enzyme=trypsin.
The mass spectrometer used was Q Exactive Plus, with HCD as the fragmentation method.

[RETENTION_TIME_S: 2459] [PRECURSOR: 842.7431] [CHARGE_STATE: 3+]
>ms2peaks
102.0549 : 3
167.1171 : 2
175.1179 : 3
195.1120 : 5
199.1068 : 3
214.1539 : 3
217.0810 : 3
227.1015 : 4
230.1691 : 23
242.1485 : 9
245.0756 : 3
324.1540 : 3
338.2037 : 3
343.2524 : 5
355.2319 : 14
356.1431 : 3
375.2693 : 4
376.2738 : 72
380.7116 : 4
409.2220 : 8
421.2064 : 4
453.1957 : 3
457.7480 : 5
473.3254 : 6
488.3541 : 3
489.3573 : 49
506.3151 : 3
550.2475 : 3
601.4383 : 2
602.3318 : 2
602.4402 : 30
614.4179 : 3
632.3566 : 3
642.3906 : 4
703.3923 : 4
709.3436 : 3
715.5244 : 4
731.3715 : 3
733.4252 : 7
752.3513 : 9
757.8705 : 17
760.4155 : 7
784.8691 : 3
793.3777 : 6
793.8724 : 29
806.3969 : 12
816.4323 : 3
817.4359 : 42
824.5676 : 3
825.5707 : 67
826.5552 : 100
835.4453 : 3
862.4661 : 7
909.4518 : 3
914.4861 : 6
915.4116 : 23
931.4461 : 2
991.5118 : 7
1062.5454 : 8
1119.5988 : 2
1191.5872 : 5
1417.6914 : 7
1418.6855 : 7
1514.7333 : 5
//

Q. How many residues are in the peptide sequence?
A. 19 residues.

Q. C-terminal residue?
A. Leucine or isoleucine [L/I].

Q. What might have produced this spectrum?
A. (tmt)-LYGS(ph)AGGPPPEEAEEK(tmt)DEL
Confidence in the match: confident

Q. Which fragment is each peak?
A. 817.4359 [b7-H3PO4] | 915.4116 [b7] | 230.1691 [whole tag] | 757.8705 [y11(2+)] | 806.3969 [y12(2+)] | 1062.5454 [y7] | 1418.6855 [y10 iso1] | 991.5118 [y6] | 760.4155 [b6-H3PO4] | 733.4252 [y4] | 862.4661 [y5] | 1417.6914 [y10] | 914.4861 [b8-H3PO4] | 1191.5872 [y8] | 343.2524 [b1] | 1514.7333 [y11] | 421.2064 [internal PPPE] | 703.3923 [b5-H3PO4] | 453.1957 [internal PPEE] | 632.3566 [b4-H3PO4] | 550.2475 [internal PPPEE] | 324.1540 [internal PPE] | 506.3151 [b2] | 356.1431 [internal PEE] | 731.3715 [internal EEK(tmt)D] | 709.3436 [y10(2+)] | 102.0549 [Imm-E] | 602.3318 [internal EK(tmt)D]

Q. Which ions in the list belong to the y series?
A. y4, y5, y6, y7, y8, y10, y11 and y12.

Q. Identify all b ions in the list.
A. b1, b2 and b7.